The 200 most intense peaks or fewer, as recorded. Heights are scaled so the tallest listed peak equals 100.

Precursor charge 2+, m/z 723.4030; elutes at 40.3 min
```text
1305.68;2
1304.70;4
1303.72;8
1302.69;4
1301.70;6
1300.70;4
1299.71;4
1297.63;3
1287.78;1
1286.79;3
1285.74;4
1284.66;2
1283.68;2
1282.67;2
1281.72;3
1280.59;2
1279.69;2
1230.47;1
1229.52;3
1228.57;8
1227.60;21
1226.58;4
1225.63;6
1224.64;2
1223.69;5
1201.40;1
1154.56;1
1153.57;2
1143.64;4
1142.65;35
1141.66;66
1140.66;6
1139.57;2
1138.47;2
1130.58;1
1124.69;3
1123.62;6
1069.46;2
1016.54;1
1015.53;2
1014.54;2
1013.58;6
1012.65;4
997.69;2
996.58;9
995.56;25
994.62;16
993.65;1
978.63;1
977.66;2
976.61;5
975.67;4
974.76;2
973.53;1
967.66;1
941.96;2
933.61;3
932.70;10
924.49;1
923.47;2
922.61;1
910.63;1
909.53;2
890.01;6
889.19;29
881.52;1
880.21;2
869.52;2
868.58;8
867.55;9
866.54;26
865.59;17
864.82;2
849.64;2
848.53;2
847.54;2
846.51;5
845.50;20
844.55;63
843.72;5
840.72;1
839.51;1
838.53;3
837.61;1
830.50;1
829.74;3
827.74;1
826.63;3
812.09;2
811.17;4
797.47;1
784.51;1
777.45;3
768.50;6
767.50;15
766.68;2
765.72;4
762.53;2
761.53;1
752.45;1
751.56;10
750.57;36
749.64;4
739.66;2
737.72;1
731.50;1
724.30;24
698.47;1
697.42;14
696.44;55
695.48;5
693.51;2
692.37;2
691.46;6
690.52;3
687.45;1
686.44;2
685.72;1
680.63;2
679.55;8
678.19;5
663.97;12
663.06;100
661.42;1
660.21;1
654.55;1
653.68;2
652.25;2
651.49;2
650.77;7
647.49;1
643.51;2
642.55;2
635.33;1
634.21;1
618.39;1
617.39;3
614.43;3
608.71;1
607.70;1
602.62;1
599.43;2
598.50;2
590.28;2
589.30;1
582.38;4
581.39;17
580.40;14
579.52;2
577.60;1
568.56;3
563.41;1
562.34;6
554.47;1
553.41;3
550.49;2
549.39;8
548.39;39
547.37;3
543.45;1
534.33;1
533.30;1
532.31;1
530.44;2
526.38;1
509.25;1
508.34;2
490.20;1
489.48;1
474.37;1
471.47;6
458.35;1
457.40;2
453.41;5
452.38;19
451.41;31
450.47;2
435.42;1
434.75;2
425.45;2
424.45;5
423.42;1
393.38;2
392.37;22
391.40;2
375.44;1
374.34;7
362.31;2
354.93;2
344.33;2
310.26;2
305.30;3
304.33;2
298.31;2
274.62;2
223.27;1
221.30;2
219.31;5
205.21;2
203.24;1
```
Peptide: [iTRAQ8plex]-FEDAVEK[iTRAQ8plex]
ID confidence: 0.90
Theoretical neutral mass: 1444.8023 Da | Explained intensity: 29% | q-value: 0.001 | Order taken from the database: none
Matched peaks:
696.44	b3
750.57	y4
451.41	y1
866.54	b5
995.56	b6
452.38	b1
581.39	b2
865.59	y5
994.62	y6
767.50	b4
697.42	b3 iso1
580.40	y2
751.56	y4 iso1
996.58	b6 iso1
867.55	b5 iso1
679.55	y3
768.50	b4 iso1
976.61	y6-H2O
453.41	b1 iso1
582.38	b2 iso1
553.41	a2
680.63	y3 iso1

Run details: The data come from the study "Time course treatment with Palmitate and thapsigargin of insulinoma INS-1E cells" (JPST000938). organism=Rattus rattus. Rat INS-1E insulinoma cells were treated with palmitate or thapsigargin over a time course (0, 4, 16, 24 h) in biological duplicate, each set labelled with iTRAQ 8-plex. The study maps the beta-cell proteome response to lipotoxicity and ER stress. Sample details: material: INS-1E insulinoma cells; strain: INS-1E. Enzyme used for proteolysis: trypsin. Fragmentation by CID; spectra measured on LTQ Orbitrap Velos. Fragment masses are of low resolution, good to about 0.5 m/z.